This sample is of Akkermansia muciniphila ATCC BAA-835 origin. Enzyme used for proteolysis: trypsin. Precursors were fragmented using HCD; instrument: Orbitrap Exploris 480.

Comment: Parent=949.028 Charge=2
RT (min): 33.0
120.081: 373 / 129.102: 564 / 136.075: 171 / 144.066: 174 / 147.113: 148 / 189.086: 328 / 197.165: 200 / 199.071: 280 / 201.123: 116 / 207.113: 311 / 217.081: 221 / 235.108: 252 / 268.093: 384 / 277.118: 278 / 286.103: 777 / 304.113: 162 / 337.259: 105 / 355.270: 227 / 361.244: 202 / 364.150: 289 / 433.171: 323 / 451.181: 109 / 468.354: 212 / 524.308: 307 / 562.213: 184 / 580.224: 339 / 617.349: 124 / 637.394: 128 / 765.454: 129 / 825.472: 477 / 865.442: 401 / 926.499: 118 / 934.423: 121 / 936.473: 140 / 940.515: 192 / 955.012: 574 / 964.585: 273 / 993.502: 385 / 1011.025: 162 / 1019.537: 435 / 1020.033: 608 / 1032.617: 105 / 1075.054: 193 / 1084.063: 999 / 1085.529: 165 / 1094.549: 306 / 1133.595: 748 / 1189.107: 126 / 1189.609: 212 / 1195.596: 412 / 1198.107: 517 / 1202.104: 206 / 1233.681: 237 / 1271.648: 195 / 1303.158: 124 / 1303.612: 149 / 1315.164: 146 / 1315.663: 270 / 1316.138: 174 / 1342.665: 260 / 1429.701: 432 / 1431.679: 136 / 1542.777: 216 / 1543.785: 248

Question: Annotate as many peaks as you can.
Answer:
865.442  y7
936.473  y8 +A
993.502  y9 +G
1094.549  y10 +T
1195.596  y11 +T
1342.665  y12 +F
1429.701  y13 +S
1542.777  y14 +L
355.270  b3 +KLI
468.354  b4 +L
1032.617  b10
337.259  b3-H2O
940.515  precursor-NH3²⁺
120.081  F immonium
136.075  Y immonium
1543.785  y14 isotope

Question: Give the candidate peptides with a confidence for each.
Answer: KLILSFTTGAPETLYSR (confidence 99%)
Further peaks fit a co-eluting peptide: DTSFEVEEGSDFRIPGDAKQIYTLK, charge 3, m/z 949.13; its peaks: y1 147.113, b2 217.081, b3 304.113, y3 361.244, b4 451.181, y4 524.308, b5 580.224, y5 637.394, y6 765.454, y8 964.585, y11 1233.681